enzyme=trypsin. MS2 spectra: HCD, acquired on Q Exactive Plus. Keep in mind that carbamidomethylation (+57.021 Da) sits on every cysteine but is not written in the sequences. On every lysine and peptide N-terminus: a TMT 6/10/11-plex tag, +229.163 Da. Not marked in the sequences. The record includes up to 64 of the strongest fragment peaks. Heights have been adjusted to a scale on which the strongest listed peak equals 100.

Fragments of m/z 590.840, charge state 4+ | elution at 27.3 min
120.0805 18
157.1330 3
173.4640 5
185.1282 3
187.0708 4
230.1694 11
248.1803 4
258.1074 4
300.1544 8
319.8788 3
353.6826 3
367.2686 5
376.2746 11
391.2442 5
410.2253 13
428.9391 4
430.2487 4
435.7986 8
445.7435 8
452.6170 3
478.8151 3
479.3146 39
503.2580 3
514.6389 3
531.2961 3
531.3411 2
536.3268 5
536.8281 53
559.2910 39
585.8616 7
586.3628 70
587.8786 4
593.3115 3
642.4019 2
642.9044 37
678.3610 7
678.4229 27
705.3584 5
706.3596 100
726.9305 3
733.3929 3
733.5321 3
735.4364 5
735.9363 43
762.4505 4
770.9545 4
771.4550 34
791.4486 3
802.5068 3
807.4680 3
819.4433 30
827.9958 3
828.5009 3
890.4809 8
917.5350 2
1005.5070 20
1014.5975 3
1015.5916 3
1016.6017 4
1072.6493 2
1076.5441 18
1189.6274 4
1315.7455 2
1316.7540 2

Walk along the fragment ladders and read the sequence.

The precursor m/z of 590.840 at charge 4+ translates to a neutral mass of 2359.331 Da.

In the y series, reading runs from the C-terminus and begins at water plus a proton (19.018):
y1 376.2746: +357.2568 = K(+229.16)
y2 733.5321: +357.2575 = K(+229.16)
y ion 1072.6493: +339.1172 = a stretch of undetermined residues
Intact peptide (MH+) less the final y ion: 1287.69 = a stretch of undetermined residues

Start at 1.007 (a proton) and follow the b series from the N-terminus:
b2 430.2487: +429.2414 = a gap that may be A + E, after taking off the terminal +229.16 (this step gives no order)
b3 559.2910: +129.0423 = E
b4 706.3596: +147.0686 = F
b5 819.4433: +113.0837 = L/I
b6 890.4809: +71.0376 = A
b7 1005.5070: +115.0261 = D
b8 1076.5441: +71.0371 = A
b9 1189.6274: +113.0833 = L/I

Given the precursor mass, the b ion at 1189.6274 and the y ion at 1072.6493 break bonds that are 99.07 apart: V

So far the sequence reads {429.2414}EFLADALV{339.1172}KK, with masses in place of the unread parts. Leu and Ile weigh the same, so both are written L.

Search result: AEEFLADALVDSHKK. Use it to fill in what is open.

Gap 429.2414 -> [TMT6plex]-AE (429.243)
Gap 339.1172 -> DSH (339.118)
Whole peptide: calculated 2359.336 Da, measured 2359.331.

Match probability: 99%
Peak identities:
m/z 706.3596: b4
m/z 586.3628: y6++
m/z 536.8281: y5++
m/z 735.9363: y9++
m/z 559.2910: b3
m/z 479.3146: y4++
m/z 642.9044: y7++
m/z 771.4550: y10++
m/z 819.4433: b5
m/z 678.4229: y8++
m/z 1005.5070: b7
m/z 1076.5441: b8
m/z 120.0805: imm(F)
m/z 230.1694: cleaved tag
m/z 376.2746: y1
m/z 300.1544: int(LAD)
m/z 435.7986: y3++
m/z 890.4809: b6
m/z 678.3610: a4
m/z 367.2686: y2++
m/z 391.2442: y6+++
m/z 430.2487: b2
m/z 258.1074: int(ADA)
m/z 1189.6274: b9
m/z 187.0708: int(AD)
m/z 762.4505: y10-H2O++
m/z 428.9391: y7+++
m/z 828.5009: y11++ isotope
m/z 791.4486: a5
m/z 827.9958: y11++
m/z 733.5321: y2
m/z 319.8788: y4+++
m/z 726.9305: y9-H2O++
m/z 185.1282: int(LA)
m/z 157.1330: int(LA-CO)
m/z 514.6389: y10+++
m/z 531.2961: a3
m/z 452.6170: y8+++
m/z 1072.6493: y5